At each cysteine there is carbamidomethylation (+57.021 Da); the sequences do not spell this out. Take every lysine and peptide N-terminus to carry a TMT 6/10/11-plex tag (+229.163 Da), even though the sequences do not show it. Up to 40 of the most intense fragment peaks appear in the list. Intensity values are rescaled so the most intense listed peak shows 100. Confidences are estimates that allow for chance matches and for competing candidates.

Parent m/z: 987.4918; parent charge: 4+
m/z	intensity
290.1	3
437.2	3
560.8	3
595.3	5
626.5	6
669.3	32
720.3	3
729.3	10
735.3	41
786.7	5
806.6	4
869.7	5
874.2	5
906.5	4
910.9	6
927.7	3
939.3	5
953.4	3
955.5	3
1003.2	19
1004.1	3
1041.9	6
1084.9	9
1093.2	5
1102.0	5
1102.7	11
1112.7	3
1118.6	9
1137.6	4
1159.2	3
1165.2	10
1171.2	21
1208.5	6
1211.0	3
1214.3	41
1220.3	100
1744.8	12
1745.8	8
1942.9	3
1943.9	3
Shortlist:
* VEHPNGTGVLGPHSPPAQPTPGPPDNTLQETGTFPSS: 90%
PTMs: only the fixed ones; Elemental formula: C170[13C]4H265N46[15N]O58; Intensity explained: 82%; Bonds covered: 11 of 36; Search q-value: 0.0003; Protein: tRNA (uracil-5-)-methyltransferase homolog A (TRMT2A, Q8IZ69); Protein positions: 589-625; Species: Homo sapiens; Neutral mass: 3945.938 Da; Residues the ladder does not order: V1-V9, L10-A17, P19-T20, P21-N26, T27-L28, Q29-E30, P35-S37
What each peak is: y3 +PSS 290.1, y4 +F 437.2, y9 953.4, y17 1744.8, y19 +PT 1942.9, b9++ 560.8, b17++ 939.3, b18++ +Q 1003.2, b18+++ 669.3, b20++ +PT 1102.0, b20+++ 735.3, b26+++ 927.7, b30+++ 1084.9, b31+++ +T 1118.6, b32+++ +G 1137.6, b33+++ +T 1171.2, b34+++ +F 1220.3, b20-H2O++ 1093.2, b20-H2O+++ 729.3, b33-H2O+++ or b33-NH3+++ 1165.2, b34-H2O+++ or b34-NH3+++ 1214.3, y17 M+1 1745.8, y19 M+1 1943.9

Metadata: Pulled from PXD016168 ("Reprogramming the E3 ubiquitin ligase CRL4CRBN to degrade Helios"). Sample source (organism): Homo sapiens. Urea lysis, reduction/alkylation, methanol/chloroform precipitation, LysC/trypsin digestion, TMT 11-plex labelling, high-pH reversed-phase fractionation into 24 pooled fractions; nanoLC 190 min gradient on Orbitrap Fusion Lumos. The sample: run type: fraction series; strain: Jurkat; material: cells; health: T-cell acute lymphoblastic leukemia cell line; time: 4 hours; tmt channels: vehicle (DMSO) x3, ALV1 1 µM, ALV2 1 µM; fraction: 7. The proteins had been digested by trypsin. Instrument and fragmentation method: Orbitrap Fusion Lumos, CID. Fragments were measured at unit resolution, so match them within 0.5 m/z.